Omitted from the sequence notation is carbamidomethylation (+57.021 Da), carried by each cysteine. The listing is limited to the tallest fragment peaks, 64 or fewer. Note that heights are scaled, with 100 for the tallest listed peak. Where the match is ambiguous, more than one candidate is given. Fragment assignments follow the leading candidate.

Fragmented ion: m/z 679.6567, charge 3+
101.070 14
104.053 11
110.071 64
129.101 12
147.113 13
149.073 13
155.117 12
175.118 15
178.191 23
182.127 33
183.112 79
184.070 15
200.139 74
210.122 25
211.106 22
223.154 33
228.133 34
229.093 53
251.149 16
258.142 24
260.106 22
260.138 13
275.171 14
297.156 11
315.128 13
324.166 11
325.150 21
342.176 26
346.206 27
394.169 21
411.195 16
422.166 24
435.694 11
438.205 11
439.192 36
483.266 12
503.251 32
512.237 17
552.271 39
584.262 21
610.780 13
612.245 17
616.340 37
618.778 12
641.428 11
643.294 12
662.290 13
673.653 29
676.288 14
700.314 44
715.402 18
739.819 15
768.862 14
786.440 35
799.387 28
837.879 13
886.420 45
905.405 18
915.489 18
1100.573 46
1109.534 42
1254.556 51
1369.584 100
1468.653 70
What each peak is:
- y1+, 147.113
- y2+, 275.171
- y3+, 346.206
- y4+, 483.266
- y5+, 643.294
- y6+, 700.314
- y7+, 799.387
- y8+, 886.420
- y9++, 512.237
- y11++, 584.262
- y12+, 1254.556
- y13+, 1369.584
- y14+, 1468.653
- y17++, 905.405
- b2+, 228.133
- b3+, 342.176
- y1-H2O+, 129.101
- y2-NH3+, 258.142
- y12-H2O++, 618.778
- y13-H2O++, 676.288
- b2-H2O+, 210.122
- b2-NH3+, 211.106
- b3-H2O+, 324.166
- b3-NH3+, 325.150
- b4-H2O+, 438.205
- b4-NH3+, 439.192
- b5-NH3+, 552.271
- b12-H2O++, 610.780
- b16-NH3++, 837.879
- a1+, 101.070
- a2+, 200.139
- prec-H2O+++, 673.653
- int NN, 229.093
- imm. H, 110.071
Proposed peptide: QVNNLVDSSGHSVGCHAQK - very strong
Modifications: only the fixed ones
Chemical formula: C82H133N29O30S
Bonds covered: 15 of 18
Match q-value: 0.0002
Stretches of unproven order: Q1-V2, N4-L5, S9-G10

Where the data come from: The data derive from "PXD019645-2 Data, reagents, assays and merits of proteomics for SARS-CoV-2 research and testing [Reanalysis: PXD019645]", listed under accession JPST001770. Proteolysis was carried out with trypsin. Mass spectrometer: Orbitrap Fusion Lumos.